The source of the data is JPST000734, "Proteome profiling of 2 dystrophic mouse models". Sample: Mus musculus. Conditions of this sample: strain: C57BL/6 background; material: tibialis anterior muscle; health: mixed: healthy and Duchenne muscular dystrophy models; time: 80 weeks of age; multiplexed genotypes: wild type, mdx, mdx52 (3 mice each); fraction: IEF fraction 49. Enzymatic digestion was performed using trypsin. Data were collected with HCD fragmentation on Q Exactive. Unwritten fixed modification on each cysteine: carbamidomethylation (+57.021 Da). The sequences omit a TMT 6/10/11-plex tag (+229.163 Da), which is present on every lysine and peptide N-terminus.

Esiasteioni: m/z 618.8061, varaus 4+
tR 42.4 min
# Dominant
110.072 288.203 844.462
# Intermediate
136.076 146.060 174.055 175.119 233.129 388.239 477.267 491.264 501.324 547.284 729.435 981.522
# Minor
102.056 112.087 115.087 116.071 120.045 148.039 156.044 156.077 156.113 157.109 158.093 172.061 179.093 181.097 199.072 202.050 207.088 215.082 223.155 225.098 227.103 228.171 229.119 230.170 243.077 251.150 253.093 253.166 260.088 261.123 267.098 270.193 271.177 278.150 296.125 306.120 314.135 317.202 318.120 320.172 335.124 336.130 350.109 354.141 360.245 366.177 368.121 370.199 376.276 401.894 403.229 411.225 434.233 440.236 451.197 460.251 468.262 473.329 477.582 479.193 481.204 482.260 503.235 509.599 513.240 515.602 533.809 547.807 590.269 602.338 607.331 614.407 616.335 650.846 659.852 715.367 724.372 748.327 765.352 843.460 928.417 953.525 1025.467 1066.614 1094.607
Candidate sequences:
1) SALLDDHLHSEPYW[+31.9898]SGDLR - strong, 90%
Elemental formula: C106[13C]4H163N28[15N]O36 | Matched intensity: 79% | Backbone bonds with an ion: 18 of 18 | Order not fixed by the main ion series: none
Marked peaks: 102.056 is E immonium, 110.072 is H immonium, 112.087 is R-NH3 immonium, 136.076 is Y immonium, 157.109 is y1-H2O, 158.093 is y1-NH3, 175.119 is y1, 207.088 is int. HS-H2O, 223.155 is int. HL-CO, 225.098 is int. HS, 227.103 is int. EP, 229.119 is int. LD, 230.170 is whole tag, 233.129 is int. PY-CO, 251.150 is int. HL, 253.093 is int. DH, 260.088 is int. SGD, 261.123 is int. PY, 270.193 is y2-H2O, 271.177 is y2-NH3, 288.203 is y2, 296.125 is int. SEP-H2O, 314.135 is int. SEP, 317.202 is b1, 336.130 is int. HSE-H2O, 354.141 is int. HSE, 360.245 is a2, 366.177 is int. DHL, 368.121 is int. DDH, 388.239 is b2, 403.229 is y3, 411.225 is b9+++, 440.236 is b10+++, 451.197 is int. HSEP, 460.251 is y4, 473.329 is a3, 479.193 is int. PYW[+31.9898], 481.204 is int. LDDH, 482.260 is b7-H2O++, 491.264 is b7++, 501.324 is b3, 503.235 is int. DHLH, 513.240 is y8++, 515.602 is b12+++, 547.284 is y5, 547.807 is b8++, 607.331 is b9-H2O++, 614.407 is b4, 616.335 is b9++, 650.846 is b10-H2O++, 659.852 is b10++, 715.367 is b11-H2O++, 724.372 is b11++, 729.435 is b5, 748.327 is y6-NH3, 765.352 is y6, 844.462 is b6, 928.417 is y7, 953.525 is a7, 981.522 is b7, 1025.467 is y8, 1066.614 is a8, 1094.607 is b8